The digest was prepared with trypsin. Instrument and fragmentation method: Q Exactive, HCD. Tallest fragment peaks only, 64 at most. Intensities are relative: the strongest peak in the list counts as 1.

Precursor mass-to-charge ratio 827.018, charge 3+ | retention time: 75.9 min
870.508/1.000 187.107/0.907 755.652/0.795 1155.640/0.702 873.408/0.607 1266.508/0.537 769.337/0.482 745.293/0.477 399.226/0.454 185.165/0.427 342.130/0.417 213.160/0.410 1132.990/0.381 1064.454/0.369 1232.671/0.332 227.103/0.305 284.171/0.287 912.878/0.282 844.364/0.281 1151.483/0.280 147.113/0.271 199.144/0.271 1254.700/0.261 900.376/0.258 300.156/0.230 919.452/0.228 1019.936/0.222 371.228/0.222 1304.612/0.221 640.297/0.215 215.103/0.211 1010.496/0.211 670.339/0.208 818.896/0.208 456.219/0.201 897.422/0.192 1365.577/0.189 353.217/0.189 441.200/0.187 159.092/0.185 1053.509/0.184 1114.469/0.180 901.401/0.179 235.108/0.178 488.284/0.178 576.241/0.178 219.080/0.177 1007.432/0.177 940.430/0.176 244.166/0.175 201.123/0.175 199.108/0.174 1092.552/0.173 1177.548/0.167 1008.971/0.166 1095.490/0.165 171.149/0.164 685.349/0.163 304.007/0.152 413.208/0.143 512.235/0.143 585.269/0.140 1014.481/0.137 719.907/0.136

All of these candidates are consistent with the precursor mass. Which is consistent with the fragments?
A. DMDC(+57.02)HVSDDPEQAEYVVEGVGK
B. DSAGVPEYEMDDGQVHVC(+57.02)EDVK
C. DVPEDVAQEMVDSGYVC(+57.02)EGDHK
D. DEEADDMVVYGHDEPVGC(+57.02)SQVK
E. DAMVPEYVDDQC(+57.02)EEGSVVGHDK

Best fit: C
b and y ions that find a matching peak: 1 for A, 1 for B, 18 for C, 1 for D and 2 for E.

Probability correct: 0.99
Peak identities: {"a2": 187.107, "y20³⁺": 755.652, "y11": 1266.508, "y6": 745.293, "int. PED": 342.130, "y20²⁺": 1132.990, "y9": 1064.454, "y2": 284.171, "y16²⁺": 912.878, "y7": 844.364, "y10": 1151.483, "y1": 147.113, "y18²⁺": 1019.936, "int. PEDVAQ": 640.297, "b2": 215.103, "y4": 456.219, "y12": 1365.577, "b4": 441.200, "b10": 1114.469, "y10²⁺": 576.241, "y8": 1007.432, "int. PEDVA": 512.235, "y5": 585.269}
Likely also present: VVAEVGDIPTALVQNK/2 at m/z 826.97, with b2 199.144, b4 399.226, y4 488.284, b7 670.339, y8 870.508, y11 1155.640, y12 1254.700